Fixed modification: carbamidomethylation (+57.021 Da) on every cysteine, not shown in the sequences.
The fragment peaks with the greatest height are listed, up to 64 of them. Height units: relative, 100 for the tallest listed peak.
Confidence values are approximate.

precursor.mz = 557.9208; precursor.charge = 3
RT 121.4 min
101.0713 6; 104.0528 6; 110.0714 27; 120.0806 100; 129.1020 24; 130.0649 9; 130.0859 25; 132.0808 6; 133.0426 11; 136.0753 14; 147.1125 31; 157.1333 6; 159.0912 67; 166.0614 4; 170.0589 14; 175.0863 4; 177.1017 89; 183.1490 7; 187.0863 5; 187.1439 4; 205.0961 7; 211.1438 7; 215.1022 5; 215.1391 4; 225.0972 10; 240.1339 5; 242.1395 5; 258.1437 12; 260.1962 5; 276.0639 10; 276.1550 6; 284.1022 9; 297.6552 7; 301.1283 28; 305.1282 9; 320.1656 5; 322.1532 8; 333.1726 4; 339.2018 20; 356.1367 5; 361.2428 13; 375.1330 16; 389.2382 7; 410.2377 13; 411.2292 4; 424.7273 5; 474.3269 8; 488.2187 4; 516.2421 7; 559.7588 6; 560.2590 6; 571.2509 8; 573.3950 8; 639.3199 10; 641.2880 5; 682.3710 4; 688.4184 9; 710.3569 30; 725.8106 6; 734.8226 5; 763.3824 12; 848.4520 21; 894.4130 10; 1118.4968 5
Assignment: GFWYSHMGWMLEK
Assignment confidence: very strong, 99%
Modifications: none | Chemical formula: C80H106N18O18S2 | Monoisotopic mass: 1670.7374 Da | Mass error: +1.9 ppm | Explained intensity: 58% | Cleavages seen: 9 of 12 | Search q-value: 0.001
Peak assignments:
104.0528 → Imm-M
110.0714 → Imm-H
120.0806 → Imm-F
129.1020 → y1-H2O
130.0859 → y1-NH3
136.0753 → Imm-Y
147.1125 → y1
159.0912 → Imm-W
177.1017 → a2
187.0863 → b2-H2O
205.0961 → b2
225.0972 → internal SH
258.1437 → y2-H2O
276.1550 → y2
356.1367 → internal SHM
389.2382 → y3
516.2421 → y8++
559.7588 → y9++
560.2590 → y9++ isotope
641.2880 → y10++
725.8106 → y11-NH3++
763.3824 → y6
894.4130 → y7
1118.4968 → y9

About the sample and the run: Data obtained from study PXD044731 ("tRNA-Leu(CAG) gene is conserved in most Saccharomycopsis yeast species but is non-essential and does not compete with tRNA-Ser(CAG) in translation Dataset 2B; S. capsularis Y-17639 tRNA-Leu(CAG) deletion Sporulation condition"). Biological source: Saccharomycopsis capsularis. Sample details: strain: NRRL Y-17639; genotype: tRNA-Leu(CAG) deletion; material: cells; treatment: sporulation condition; medium: YM agar; time: 24 days at 25 °C. Protein digestion was performed with trypsin. These are HCD spectra acquired on Q Exactive.